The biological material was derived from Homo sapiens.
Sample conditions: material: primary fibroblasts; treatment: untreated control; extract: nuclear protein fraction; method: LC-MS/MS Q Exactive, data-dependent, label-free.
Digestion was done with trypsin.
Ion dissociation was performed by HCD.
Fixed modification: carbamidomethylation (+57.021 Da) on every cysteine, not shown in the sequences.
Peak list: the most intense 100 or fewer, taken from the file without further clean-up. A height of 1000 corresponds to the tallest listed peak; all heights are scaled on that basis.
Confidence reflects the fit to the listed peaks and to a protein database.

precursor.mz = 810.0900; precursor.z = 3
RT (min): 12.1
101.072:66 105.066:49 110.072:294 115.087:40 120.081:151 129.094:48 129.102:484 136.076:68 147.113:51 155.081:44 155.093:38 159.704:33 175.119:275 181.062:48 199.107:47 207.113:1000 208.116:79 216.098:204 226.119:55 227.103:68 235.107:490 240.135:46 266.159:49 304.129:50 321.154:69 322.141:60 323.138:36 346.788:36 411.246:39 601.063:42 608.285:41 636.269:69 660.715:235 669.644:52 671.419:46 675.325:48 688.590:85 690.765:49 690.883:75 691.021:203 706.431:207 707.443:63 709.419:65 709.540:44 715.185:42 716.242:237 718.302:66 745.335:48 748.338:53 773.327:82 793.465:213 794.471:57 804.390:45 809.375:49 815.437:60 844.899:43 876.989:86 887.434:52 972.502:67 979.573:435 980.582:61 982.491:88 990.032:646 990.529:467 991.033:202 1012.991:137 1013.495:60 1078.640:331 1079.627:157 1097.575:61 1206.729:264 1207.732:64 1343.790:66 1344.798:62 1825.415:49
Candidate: SFSQPEAGGSHHKVSVSPVVHVR
Posterior probability: 0.99
Could also be: n/a
Modified residues: none; Error: +3.1 ppm; Bonds covered: 12 of 22; Protein match: Heterogeneous nuclear ribonucleoprotein L-like (HNRNPLL, Q8WVV9); Taxon: Homo sapiens; Residues whose order the peaks leave open: S1-F2, P5-E6, A7-H11, S15-V16, P18-V20, H21-V22
Peak labels:
* 175.119 = y1
* 411.246 = y3
* 706.431 = y6
* 793.465 = y7
* 979.573 = y9
* 1078.640 = y10
* 1206.729 = y11
* 1343.790 = y12
* 876.989 = y17^2
* 990.032 = y19^2
* 1097.575 = y21^2
* 235.107 = b2
* 322.141 = b3
* 304.129 = b3-18
* 207.113 = a2
* 199.107 = internal PE-28
* 216.098 = internal SQ
* 226.119 = internal QP
* 227.103 = internal PE
* 266.159 = internal HK
* 101.072 = Imm-Q
* 110.072 = Imm-H
* 120.081 = Imm-F
* 208.116 = a2 M+1
* 794.471 = y7 M+1
* 980.582 = y9 M+1
* 990.529 = y19^2 M+1
* 991.033 = y19^2 M+2
* 1207.732 = y11 M+1
* 1344.798 = y12 M+1